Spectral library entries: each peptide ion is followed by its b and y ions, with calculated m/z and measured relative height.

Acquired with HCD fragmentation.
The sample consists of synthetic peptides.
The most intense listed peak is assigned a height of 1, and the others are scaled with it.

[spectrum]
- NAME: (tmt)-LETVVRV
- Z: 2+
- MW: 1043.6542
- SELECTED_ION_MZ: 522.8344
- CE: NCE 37
118.086 0.09 [y1+], 274.187 0.09 [y2+], 343.254 0.28 [b1+], 373.256 0.09 [y3+], 464.295 0.45 [b6++], 472.297 0.43 [b2+],
573.345 0.81 [b3+], 672.413 1.00 [b4+], 702.414 0.29 [y6+], 771.481 0.50 [b5+]

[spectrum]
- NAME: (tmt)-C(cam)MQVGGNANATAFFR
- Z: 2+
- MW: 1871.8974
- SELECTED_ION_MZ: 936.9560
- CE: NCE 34
175.119 0.54 [y1+], 322.187 0.11 [y2+], 390.201 0.76 [b1+], 469.256 0.09 [y3+], 521.241 0.42 [b2+], 540.293 0.12 [y4+],
641.341 0.06 [y5+], 649.300 1.00 [b3+], 712.378 0.11 [y6+], 748.368 0.48 [b4+], 805.390 0.20 [b5+], 826.421 0.11 [y7+],
897.458 0.12 [y8+], 976.454 0.14 [b7+], 1011.501 0.05 [y9+], 1047.491 0.15 [b8+], 1068.522 0.08 [y10+], 1125.544 0.63 [y11+],
1161.534 0.09 [b9+], 1224.612 0.26 [y12+], 1232.571 0.09 [b10+], 1333.619 0.07 [b11+], 1352.671 0.12 [y13+], 1483.711 0.13 [y14+]

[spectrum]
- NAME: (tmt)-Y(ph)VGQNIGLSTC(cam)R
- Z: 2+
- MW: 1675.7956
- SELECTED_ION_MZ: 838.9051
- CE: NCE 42
175.119 0.59 [y1+], 335.150 0.19 [y2+], 436.197 0.23 [y3+], 473.200 1.00 [b1+], 523.229 0.20 [y4+], 572.268 0.31 [b2+],
629.290 0.26 [b3+], 636.313 0.09 [y5+], 693.335 0.33 [y6+], 757.348 0.27 [b4+], 806.419 0.20 [y7+], 871.391 0.50 [b5+],
920.462 0.13 [y8+], 984.475 0.06 [b6+], 1041.497 0.14 [b7+], 1048.520 0.04 [y9+], 1105.542 0.26 [y10+], 1154.581 0.04 [b8+],
1204.610 0.20 [y11+]

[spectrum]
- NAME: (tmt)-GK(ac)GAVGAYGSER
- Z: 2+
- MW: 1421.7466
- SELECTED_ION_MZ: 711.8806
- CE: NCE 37
175.119 1.00 [y1+], 287.192 0.13 [b1+], 371.226 0.11 [b6++], 448.215 0.07 [y4+], 457.297 0.24 [b2+], 514.319 0.12 [b3+],
585.356 0.38 [b4+], 611.278 0.05 [y5+], 684.424 0.28 [b5+], 739.337 0.31 [y7+], 741.446 0.32 [b6+], 812.483 0.52 [b7+],
838.405 0.13 [y8+], 966.464 0.27 [y10+], 975.546 0.20 [b8+], 1032.568 0.13 [b9+], 1136.569 0.09 [y11+], 1248.642 0.23 [b11+]

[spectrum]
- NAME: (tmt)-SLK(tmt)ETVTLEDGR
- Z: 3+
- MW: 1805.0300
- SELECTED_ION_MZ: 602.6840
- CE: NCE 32
175.119 0.05 [y1+], 232.140 0.69 [y2+], 317.202 0.02 [b1+], 347.167 0.08 [y3+], 394.276 0.03 [b3++], 458.797 0.08 [b4++],
476.210 0.01 [y4+], 509.321 0.09 [b5++], 558.855 0.12 [b6++], 609.379 0.15 [b7++], 665.921 0.09 [b8++], 688.883 0.02 [y10++],
690.342 0.04 [y6+], 730.442 0.17 [b9++], 745.425 0.04 [y11++], 787.956 1.00 [b10++], 816.466 0.08 [b11++], 890.458 0.04 [y8+],
1019.500 0.02 [y9+]

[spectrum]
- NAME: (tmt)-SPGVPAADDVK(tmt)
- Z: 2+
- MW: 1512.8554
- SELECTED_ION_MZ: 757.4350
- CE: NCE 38
317.202 0.88 [b1+], 376.276 0.45 [y1+], 414.255 0.01 [b2+], 471.276 0.47 [b3+], 472.766 0.18 [y7++], 475.344 0.81 [y2+],
570.345 0.68 [b4+], 590.371 0.39 [y3+], 599.337 0.06 [y10++], 667.398 0.02 [b5+], 705.398 0.14 [y4+], 738.435 0.06 [b6+],
776.435 0.15 [y5+], 809.472 0.03 [b7+], 847.472 0.11 [y6+], 924.499 0.10 [b8+], 944.525 1.00 [y7+], 1039.526 0.19 [b9+],
1043.593 0.04 [y8+], 1100.615 0.05 [y9+], 1138.594 0.03 [b10+], 1197.668 0.37 [y10+]

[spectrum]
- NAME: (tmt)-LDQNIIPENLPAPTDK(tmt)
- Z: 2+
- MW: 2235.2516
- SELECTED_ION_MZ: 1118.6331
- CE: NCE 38
343.254 0.19 [b1+], 376.276 1.00 [y1+], 458.281 0.65 [b2+], 491.303 0.13 [y2+], 586.340 0.20 [b3+], 592.350 0.03 [y3+],
689.403 0.78 [y4+], 700.383 0.90 [b4+], 760.440 0.06 [y5+], 813.467 0.70 [b5+], 857.493 0.50 [y6+], 926.551 0.44 [b6+],
970.577 0.05 [y7+], 1084.620 0.03 [y8+], 1152.646 0.02 [b8+], 1266.689 0.04 [b9+], 1310.715 0.12 [y10+], 1379.773 0.01 [b10+]

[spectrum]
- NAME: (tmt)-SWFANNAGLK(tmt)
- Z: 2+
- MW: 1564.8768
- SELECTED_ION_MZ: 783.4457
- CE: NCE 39
317.202 1.00 [b1+], 376.276 1.00 [y1+], 489.360 0.23 [y2+], 503.282 0.81 [b2+], 546.381 0.69 [y3+], 617.418 0.40 [y4+],
650.350 0.66 [b3+], 721.387 0.40 [b4+], 731.461 0.32 [y5+], 835.430 0.31 [b5+], 845.504 0.37 [y6+], 916.541 0.38 [y7+],
949.473 0.34 [b6+], 1020.510 0.20 [b7+], 1063.610 0.28 [y8+], 1077.531 0.23 [b8+], 1190.616 0.14 [b9+], 1249.689 0.15 [y9+]

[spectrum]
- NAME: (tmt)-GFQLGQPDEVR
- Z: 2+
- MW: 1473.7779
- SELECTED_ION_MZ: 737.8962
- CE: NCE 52
175.119 1.00 [y1+], 274.187 0.63 [y2+], 287.192 0.68 [b1+], 308.158 0.01 [y5++], 372.188 0.01 [y6++], 403.230 0.21 [y3+],
434.260 0.47 [b2+], 562.319 0.50 [b3+], 615.310 0.03 [y5+], 675.403 0.08 [b4+], 732.424 0.08 [b5+], 800.390 0.01 [y7+],
860.483 0.02 [b6+]

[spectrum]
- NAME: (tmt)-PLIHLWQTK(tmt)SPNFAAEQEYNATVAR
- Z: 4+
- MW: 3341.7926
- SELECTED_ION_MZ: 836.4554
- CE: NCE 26
175.119 0.06 [y1+], 246.156 0.10 [y2+], 345.224 0.09 [y3+], 345.729 0.39 [b4++], 402.271 0.35 [b5++], 446.272 0.22 [y4+],
495.310 0.18 [b6++], 517.309 0.12 [y5+], 525.997 0.16 [b9+++], 526.262 0.13 [y9++], 553.391 0.11 [b3+], 555.008 0.17 [b10+++],
559.340 0.34 [b7++], 609.863 0.06 [b8++], 625.373 0.23 [b12+++], 626.302 0.06 [y11++], 631.352 0.48 [y6+], 674.396 0.50 [b13+++],
690.450 0.15 [b4+], 698.075 0.99 [b14+++], 721.754 0.78 [b15+++], 764.768 1.00 [b16+++], 788.492 0.22 [b9++], 794.416 0.63 [y7+],
803.534 0.10 [b5+], 807.455 0.78 [b17+++], 850.469 0.95 [b18+++], 904.823 0.10 [b19+++], 923.458 0.52 [y8+], 937.556 0.11 [b12++],
942.837 0.15 [b20+++], 966.517 0.09 [b21+++], 1011.090 0.12 [b13++], 1046.609 0.26 [b14++], 1051.517 0.39 [y9+], 1063.047 0.07 [y17++],
1082.128 0.20 [b15++], 1113.571 0.11 [y18++], 1146.649 0.22 [b16++], 1177.601 0.13 [y19++], 1180.559 0.20 [y10+], 1210.678 0.09 [b17++],
1251.596 0.18 [y11+], 1270.640 0.11 [y20++]

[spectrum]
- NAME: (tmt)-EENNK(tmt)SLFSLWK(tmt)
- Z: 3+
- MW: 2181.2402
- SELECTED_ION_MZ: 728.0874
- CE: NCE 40
359.213 0.39 [b1+], 376.276 1.00 [y1+], 488.255 0.33 [b2+], 537.303 0.32 [b5++], 562.355 0.99 [y2+], 580.819 0.73 [b6++],
602.298 0.21 [b3+], 637.361 0.52 [b7++], 675.439 0.36 [y3+], 710.895 0.50 [b8++], 716.341 0.24 [b4+], 733.960 0.06 [y8++],
754.411 0.72 [b9++], 762.471 0.69 [y4+], 790.982 0.08 [y9++], 810.953 0.19 [b10++], 848.003 0.08 [y10++], 903.993 0.09 [b11++],
909.540 0.50 [y5+], 912.525 0.08 [y11++], 1022.624 0.19 [y6+], 1073.599 0.07 [b5+], 1109.656 0.25 [y7+], 1160.631 0.10 [b6+],
1273.715 0.07 [b7+], 1420.784 0.07 [b8+], 1507.816 0.07 [b9+]